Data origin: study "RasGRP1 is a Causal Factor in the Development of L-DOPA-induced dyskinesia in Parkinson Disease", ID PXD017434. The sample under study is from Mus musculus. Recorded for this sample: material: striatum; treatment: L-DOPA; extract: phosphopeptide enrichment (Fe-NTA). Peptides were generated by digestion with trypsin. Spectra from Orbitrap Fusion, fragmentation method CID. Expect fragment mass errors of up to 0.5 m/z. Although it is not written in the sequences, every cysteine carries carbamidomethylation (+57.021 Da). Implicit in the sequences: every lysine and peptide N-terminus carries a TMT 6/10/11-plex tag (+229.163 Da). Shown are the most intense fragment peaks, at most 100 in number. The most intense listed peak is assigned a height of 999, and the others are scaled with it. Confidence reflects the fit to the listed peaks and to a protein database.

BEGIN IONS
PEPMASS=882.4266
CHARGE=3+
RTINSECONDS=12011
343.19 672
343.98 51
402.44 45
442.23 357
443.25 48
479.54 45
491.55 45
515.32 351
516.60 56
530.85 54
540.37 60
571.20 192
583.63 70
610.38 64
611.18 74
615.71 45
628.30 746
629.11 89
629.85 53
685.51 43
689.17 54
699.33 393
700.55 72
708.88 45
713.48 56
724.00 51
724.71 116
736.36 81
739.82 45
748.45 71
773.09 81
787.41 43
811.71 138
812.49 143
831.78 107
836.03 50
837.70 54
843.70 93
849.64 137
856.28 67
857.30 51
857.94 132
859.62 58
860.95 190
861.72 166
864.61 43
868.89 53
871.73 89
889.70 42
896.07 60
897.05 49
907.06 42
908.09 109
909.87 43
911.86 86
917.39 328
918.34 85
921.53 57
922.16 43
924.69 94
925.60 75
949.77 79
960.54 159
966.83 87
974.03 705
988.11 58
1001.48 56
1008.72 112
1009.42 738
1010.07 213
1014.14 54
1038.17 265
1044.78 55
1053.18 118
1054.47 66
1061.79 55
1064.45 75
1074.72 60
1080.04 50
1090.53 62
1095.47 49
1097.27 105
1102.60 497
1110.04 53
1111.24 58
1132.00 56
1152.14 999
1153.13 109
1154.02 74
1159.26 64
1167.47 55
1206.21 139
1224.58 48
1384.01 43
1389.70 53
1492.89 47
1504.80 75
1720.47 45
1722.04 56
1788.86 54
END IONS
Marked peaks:
ion	m/z
y3	343.19
y4	442.23
y5	571.20
y6	628.30
y7	699.33
y8	812.49
y10	1054.47
y18^2	966.83
b3	515.32
b5	713.48
b12^2	739.82
b14^2	860.95
b15^2	917.39
b16^2	974.03
b17^2	1009.42
b18^2	1038.17
b19^2	1102.60
b20^2	1152.14
y6-H2O	610.38
b14-H3PO4^2	811.71
b17-H3PO4^2	960.54
precursor-H3PO4^3	849.64
y4 iso1	443.25
y6 iso1	629.11
Match: TALPTS[+79.9663]GS[+79.9663]STGELELLAGEVPAR [outside chance] or TALPTSGSS[+79.9663]T[+79.9663]GELELLAGEVPAR [outside chance] or TALPTSGS[+79.9663]S[+79.9663]TGELELLAGEVPAR [outside chance] or TALPTSGS[+79.9663]ST[+79.9663]GELELLAGEVPAR [outside chance]
Neutral mass: 2644.258 Da